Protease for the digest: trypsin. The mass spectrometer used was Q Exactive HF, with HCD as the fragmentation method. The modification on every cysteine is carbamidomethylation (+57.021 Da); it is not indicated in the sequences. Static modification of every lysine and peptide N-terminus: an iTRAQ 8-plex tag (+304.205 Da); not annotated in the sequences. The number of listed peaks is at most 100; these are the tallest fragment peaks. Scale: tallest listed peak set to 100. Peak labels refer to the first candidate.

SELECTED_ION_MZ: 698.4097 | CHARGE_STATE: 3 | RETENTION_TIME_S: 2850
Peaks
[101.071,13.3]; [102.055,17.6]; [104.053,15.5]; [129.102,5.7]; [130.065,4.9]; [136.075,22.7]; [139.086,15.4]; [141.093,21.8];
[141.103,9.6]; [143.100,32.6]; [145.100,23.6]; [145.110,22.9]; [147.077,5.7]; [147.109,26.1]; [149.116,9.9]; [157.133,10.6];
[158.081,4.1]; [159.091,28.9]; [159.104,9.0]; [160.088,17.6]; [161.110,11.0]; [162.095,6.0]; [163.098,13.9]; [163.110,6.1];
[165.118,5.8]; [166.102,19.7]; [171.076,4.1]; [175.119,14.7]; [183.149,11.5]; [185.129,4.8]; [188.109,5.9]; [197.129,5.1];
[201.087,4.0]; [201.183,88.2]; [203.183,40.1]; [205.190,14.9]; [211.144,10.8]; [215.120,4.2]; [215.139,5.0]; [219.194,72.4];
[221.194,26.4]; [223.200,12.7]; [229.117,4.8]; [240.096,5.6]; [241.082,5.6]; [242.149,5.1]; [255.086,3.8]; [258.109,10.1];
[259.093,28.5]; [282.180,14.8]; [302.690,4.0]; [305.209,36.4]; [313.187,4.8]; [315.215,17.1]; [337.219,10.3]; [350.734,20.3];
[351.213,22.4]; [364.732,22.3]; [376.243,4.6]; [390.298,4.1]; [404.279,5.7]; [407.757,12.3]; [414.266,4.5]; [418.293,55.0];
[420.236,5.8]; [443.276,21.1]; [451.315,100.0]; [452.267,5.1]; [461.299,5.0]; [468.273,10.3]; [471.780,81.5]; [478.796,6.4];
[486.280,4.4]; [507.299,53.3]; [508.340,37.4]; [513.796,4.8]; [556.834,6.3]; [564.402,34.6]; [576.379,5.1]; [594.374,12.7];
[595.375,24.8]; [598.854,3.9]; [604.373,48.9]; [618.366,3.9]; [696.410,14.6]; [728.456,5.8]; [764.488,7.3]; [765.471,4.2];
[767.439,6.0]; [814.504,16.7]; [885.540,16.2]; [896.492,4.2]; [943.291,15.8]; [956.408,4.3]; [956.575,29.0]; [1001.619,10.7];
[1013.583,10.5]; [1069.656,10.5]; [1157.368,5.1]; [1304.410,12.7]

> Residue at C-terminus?
K, that is, lysine.

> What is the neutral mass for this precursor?
By the relation M = (m/z − 1.00728) × 3, M is 2092.207 Da.

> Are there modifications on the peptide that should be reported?
The answer is no.

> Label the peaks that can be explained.
451.32 (y1 +K); 508.34 (y2 +G); 595.38 (y3 +S); 696.41 (y4 +T); 767.44 (y5 +A); 896.49 (y6 +E); 418.29 (b1 +L); 604.37 (b2 +W); 814.50 (b4 +PL); 885.54 (b5 +A); 956.58 (b6 +A); 1069.66 (b7 +L); 390.30 (a1); 576.38 (a2); 282.18 (internal PLA); 101.07 (immonium Q); 102.06 (immonium E); 159.09 (immonium W); 305.21 (intact tag)

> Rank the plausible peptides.
LWPLAALQEATSGK (prob. 99%)

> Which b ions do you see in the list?
b1, b2, b4, b5, b6 and b7.